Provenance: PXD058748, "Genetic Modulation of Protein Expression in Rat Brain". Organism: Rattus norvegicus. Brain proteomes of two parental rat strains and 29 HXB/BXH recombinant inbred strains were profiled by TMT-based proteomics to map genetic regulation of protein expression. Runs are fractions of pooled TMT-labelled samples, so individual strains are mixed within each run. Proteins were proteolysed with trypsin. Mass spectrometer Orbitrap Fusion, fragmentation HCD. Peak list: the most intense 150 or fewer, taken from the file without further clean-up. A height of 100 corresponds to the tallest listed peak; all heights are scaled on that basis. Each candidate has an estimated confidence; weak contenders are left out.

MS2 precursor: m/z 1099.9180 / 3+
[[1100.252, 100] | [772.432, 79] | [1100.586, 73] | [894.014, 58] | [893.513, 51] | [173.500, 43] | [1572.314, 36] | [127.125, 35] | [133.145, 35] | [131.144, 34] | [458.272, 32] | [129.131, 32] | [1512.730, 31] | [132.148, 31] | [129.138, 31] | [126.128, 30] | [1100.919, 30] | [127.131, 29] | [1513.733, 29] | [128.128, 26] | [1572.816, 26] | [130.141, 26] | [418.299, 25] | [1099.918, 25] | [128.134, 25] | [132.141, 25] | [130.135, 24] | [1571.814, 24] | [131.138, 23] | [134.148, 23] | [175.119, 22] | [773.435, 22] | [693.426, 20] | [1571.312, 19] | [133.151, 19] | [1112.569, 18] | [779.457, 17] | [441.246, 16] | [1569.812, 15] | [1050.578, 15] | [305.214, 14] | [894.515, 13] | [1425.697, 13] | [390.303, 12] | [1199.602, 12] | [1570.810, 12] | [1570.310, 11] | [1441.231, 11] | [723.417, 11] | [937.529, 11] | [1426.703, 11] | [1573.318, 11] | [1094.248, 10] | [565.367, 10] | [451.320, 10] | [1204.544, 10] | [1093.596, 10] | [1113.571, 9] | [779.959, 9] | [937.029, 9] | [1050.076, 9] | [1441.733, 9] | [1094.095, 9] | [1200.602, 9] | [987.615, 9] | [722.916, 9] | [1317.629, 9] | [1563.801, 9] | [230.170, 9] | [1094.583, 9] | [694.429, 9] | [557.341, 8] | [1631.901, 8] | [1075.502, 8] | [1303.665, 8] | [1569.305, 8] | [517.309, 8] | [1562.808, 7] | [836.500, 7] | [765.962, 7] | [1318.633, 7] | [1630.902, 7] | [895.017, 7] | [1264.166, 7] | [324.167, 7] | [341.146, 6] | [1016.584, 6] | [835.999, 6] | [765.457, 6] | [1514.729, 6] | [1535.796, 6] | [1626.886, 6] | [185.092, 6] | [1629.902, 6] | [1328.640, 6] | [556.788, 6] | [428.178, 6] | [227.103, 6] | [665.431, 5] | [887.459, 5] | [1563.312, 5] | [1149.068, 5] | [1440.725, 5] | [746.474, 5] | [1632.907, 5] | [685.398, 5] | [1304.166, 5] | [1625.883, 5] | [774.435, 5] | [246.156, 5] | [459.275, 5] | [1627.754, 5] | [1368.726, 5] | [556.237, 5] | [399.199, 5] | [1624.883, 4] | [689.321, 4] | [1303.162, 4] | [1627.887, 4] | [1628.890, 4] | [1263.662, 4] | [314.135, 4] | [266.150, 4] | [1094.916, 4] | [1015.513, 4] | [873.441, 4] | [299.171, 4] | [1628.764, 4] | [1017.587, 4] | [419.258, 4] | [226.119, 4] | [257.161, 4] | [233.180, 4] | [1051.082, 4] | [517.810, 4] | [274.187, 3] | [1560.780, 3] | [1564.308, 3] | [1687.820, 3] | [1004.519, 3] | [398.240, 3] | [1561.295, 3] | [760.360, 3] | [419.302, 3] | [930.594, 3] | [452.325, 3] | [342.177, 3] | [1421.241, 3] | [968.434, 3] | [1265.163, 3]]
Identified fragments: 175.119 = y_1 | 274.187 = y_2 | 458.272 = y_4 | 557.341 = y_5 | 685.398 = y_6 | 772.432 = y_7 | 887.459 = y_8 | 1015.513 = y_9 | 1112.569 = y_10 | 556.788 = y_10^2+ | 1199.602 = y_11 | 1328.640 = y_12 | 1425.697 = y_13 | 1512.730 = y_14 | 1627.754 = y_15 | 1303.162 = y_24^2+ | 1440.725 = y_26^2+ | 418.299 = b_1 | 565.367 = b_2 | 693.426 = b_3 | 517.309 = b_6^2+ | 722.916 = b_10^2+ | 779.457 = b_11^2+ | 835.999 = b_12^2+ | 893.513 = b_13^2+ | 937.029 = b_14^2+ | 1050.076 = b_16^2+ | 1093.596 = b_17^2+ | 1263.662 = b_20^2+ | 257.161 = y_2-17 | 441.246 = y_4-17 | 1016.584 = b_6-17 | 390.303 = a_1 | 665.431 = a_3 | 1094.248 = prec-17^3+ | 1099.918 = prec^3+ | 185.092 = internal PS | 226.119 = internal QP | 227.103 = internal PE | 314.135 = internal SPE | 341.146 = internal PQD | 428.178 = internal SPQD | 556.237 = internal PQDSQ | 305.214 = cleaved tag | 126.128 = reporter | 127.125 = reporter | 127.131 = reporter | 128.128 = reporter | 128.134 = reporter | 129.131 = reporter | 129.138 = reporter | 130.135 = reporter | 130.141 = reporter | 131.138 = reporter | 131.144 = reporter | 132.141 = reporter | 132.148 = reporter | 133.145 = reporter | 133.151 = reporter | 134.148 = reporter | 419.302 = b_1 M+1 | 459.275 = y_4 M+1 | 517.810 = b_6^2+ M+1 | 694.429 = b_3 M+1 | 723.417 = b_10^2+ M+1 | 773.435 = y_7 M+1 | 774.435 = y_7 M+2 | 779.959 = b_11^2+ M+1 | 836.500 = b_12^2+ M+1 | 894.014 = b_13^2+ M+1 | 894.515 = b_13^2+ M+2 | 895.017 = b_13^2+ M+3 | 937.529 = b_14^2+ M+1 | 1017.587 = b_6-17 M+1 | 1050.578 = b_16^2+ M+1 | 1051.082 = b_16^2+ M+2 | 1094.095 = b_17^2+ M+1 | 1094.583 = prec-17^3+ M+1 | 1094.916 = prec-17^3+ M+2 | 1113.571 = y_10 M+1 | 1200.602 = y_11 M+1 | 1264.166 = b_20^2+ M+1 | 1303.665 = y_24^2+ M+1 | 1304.166 = y_24^2+ M+2 | 1426.703 = y_13 M+1 | 1441.231 = y_26^2+ M+1 | 1441.733 = y_26^2+ M+2 | 1513.733 = y_14 M+1 | 1514.729 = y_14 M+2 | 1628.764 = y_15 M+1
Putative peptide: (tmtpro)-LFQPSRPSLNLLDSPESPQDSQVPSVR (confidence 99%)
Modifications: a TMTpro tag on the N-terminus
Chemical formula: C138[13C]7H234N38[15N]2O47
Monoisotopic mass: 3296.7326 Da
Precursor mass error: -0.1 ppm
Matched intensity: 67%
Backbone bonds with an ion: 20 of 26
Species: Rattus norvegicus
Stretches of unproven order: P4-R6, P7-N10, P24-S25